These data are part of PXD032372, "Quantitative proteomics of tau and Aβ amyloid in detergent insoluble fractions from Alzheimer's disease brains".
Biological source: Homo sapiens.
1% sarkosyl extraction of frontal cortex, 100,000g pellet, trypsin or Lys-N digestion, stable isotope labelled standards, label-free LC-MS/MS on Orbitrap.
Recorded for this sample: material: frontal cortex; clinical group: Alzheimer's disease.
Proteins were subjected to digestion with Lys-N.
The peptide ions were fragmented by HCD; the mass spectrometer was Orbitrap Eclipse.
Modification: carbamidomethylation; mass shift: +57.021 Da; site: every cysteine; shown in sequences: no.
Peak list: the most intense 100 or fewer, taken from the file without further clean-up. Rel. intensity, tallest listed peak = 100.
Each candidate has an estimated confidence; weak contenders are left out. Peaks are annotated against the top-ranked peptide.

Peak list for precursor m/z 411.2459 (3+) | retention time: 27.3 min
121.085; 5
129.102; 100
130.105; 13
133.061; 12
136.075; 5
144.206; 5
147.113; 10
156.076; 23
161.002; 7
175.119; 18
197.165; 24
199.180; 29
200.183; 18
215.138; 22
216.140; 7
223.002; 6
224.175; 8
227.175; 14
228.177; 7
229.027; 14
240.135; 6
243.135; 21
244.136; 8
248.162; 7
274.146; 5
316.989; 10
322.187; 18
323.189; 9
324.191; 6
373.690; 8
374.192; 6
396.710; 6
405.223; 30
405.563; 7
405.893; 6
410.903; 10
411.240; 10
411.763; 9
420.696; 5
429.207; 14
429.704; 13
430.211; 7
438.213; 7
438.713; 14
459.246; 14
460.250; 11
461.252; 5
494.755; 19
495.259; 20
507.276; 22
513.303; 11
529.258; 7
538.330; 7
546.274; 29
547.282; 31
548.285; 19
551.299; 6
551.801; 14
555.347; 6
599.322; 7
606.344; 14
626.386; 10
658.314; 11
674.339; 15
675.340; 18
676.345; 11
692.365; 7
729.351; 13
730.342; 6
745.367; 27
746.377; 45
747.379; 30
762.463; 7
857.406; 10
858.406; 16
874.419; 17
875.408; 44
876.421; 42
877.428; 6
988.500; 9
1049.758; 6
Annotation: 147.113 y1 | 248.162 y2 | 507.276 y5 | 606.344 y6 | 513.303 b5 | 626.386 b6 | 129.102 y1-H2O | 130.105 y1-H2O 13C
Likeliest peptide: KSTPVIVSATTK (fairly high)
Molecular formula: C54H98N14O18 | Monoisotopic mass: 1230.7184 Da | Error: -2.0 ppm | Backbone bonds with an ion: 5 of 11 | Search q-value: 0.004 | Source protein: A-kinase anchor protein 12 (AKAP12, Q02952) | Residues: 1482-1493 | Taxon: Homo sapiens | Neutral mass: 1230.716 Da | Residues the ladder does not order: K1-V5, S8-T10
Likely interfering peptide: KLLEAQSHFR [z=3] - 175.119 y1 | 322.187 y2 | 459.246 y3 | 546.274 y4 | 555.347 b5 | 674.339 y5 | 874.419 y7